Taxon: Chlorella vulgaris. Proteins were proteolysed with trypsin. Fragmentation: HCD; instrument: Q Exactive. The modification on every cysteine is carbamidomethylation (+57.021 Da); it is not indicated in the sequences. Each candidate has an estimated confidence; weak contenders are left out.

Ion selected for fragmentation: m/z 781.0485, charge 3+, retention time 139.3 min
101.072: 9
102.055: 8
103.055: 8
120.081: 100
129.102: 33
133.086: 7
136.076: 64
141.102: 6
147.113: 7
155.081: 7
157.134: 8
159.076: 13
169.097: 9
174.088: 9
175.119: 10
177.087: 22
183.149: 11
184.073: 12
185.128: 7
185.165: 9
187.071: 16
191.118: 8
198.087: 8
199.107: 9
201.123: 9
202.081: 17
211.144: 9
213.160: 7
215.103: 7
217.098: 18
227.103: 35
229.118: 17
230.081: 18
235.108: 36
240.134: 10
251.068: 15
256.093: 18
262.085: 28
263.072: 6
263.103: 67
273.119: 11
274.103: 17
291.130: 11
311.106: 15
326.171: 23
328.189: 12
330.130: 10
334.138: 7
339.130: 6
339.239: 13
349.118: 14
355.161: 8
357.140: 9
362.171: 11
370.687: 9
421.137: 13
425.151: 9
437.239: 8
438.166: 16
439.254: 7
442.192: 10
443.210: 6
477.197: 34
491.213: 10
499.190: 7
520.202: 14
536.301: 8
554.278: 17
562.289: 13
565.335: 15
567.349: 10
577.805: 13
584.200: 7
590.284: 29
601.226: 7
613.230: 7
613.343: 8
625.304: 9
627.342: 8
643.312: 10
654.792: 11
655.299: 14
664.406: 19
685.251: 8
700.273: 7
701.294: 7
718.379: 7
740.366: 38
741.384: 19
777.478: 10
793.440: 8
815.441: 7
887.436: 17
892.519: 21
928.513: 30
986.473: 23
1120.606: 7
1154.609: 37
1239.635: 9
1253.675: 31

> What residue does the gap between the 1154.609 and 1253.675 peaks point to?
Gap 99.066: valine (V), residue mass 99.068.

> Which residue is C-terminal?
Alanine (A).

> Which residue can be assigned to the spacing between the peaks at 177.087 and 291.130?
The step is 114.043; asparagine (N) has residue mass 114.043 and matches it.

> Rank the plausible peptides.
FDVDIKPLPEVIDASTYM(ox)NSA (0.99)

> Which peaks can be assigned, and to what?
102.06 -> imm E, 120.08 -> imm F, 136.08 -> imm Y, 159.08 -> y2-H2O, 174.09 -> internal NS-CO, 177.09 -> y2, 183.15 -> internal PL-CO, 184.07 -> internal NS-H2O, 185.17 -> internal VI-CO, 187.07 -> internal DA, 199.11 -> internal PE-CO, 201.12 -> internal DI-CO, 202.08 -> internal NS, 211.14 -> internal PL, 213.16 -> internal VI, 215.10 -> internal DV, 227.10 -> internal PE, 229.12 -> internal DI, 235.11 -> a2, 262.09 -> internal M(ox)N, 263.10 -> b2, 273.12 -> y3-H2O, 274.10 -> y3-NH3, 291.13 -> y3, 311.11 -> internal YM(ox), 326.17 -> internal PEV, 328.19 -> internal VDI, 330.13 -> internal DVD, 339.24 -> internal IKP, 349.12 -> internal M(ox)NS, 362.17 -> b3, 421.14 -> y4-NH3, 425.15 -> internal YM(ox)N, 437.24 -> internal PLPE, 438.17 -> y4, 439.25 -> internal LPEV, 443.21 -> internal DVDI, 477.20 -> b4, 554.28 -> internal PEVID, 562.29 -> a5, 577.81 -> b10(2+), 584.20 -> y5-NH3, 590.28 -> b5, 601.23 -> y5, 627.34 -> b11(2+), 685.25 -> y6-NH3, 718.38 -> b6, 928.51 -> b8, 1154.61 -> b10, 1253.68 -> b11

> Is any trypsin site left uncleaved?
No missed cleavages.